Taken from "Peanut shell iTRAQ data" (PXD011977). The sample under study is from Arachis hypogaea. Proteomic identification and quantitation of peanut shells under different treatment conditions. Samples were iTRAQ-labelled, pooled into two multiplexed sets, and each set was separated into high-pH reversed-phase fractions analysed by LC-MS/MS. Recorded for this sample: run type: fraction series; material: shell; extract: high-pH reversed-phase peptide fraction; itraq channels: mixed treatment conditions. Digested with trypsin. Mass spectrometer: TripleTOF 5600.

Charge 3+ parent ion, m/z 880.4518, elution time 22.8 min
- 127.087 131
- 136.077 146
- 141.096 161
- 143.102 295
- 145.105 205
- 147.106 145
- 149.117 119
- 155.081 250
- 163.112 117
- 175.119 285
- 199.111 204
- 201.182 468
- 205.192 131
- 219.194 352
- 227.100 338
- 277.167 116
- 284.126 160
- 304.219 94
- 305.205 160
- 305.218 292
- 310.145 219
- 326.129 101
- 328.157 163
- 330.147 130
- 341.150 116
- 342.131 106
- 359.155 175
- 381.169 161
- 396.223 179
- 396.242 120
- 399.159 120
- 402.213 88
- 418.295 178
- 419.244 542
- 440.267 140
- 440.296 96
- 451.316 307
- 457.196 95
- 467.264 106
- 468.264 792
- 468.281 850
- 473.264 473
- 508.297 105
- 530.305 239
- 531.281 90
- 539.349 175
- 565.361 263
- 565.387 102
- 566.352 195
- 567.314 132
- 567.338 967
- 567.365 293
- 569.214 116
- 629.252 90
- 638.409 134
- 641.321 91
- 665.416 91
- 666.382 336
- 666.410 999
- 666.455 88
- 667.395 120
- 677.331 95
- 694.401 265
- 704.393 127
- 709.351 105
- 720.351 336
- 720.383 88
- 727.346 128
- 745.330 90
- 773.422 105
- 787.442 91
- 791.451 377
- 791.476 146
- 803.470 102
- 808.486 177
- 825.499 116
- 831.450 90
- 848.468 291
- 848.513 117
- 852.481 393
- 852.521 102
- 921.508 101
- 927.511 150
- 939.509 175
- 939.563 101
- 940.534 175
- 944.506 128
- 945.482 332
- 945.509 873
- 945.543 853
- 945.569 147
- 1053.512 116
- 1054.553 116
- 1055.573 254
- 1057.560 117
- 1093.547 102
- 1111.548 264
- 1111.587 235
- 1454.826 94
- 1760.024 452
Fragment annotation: 451.316 y1; 565.361 y2; 694.401 y3; 791.451 y4; 396.223 y4²⁺; 848.468 y5; 945.543 y6; 473.264 y6²⁺; 468.281 b1; 567.338 b2; 666.410 b3; 852.481 b4; 939.509 b5; 831.450 y5-NH3; 927.511 y6-H2O; 1055.573 y7-H2O; 921.508 b5-H2O; 1093.547 b7-NH3; 539.349 a2; 638.409 a3; 359.155 TEQ internal; 136.077 Y immonium
Proposed sequence: (+304.21)-YVVWSNGPETEQPGPENK(+304.21), firm, 99%
Mods: an iTRAQ 8-plex tag on the N-terminus and an iTRAQ 8-plex tag on K18
Elemental formula: C104[13C]14H179N29[15N]2O37
Precursor error: -5.8 ppm
Intensity explained: 35%
Bonds covered: 11 of 17
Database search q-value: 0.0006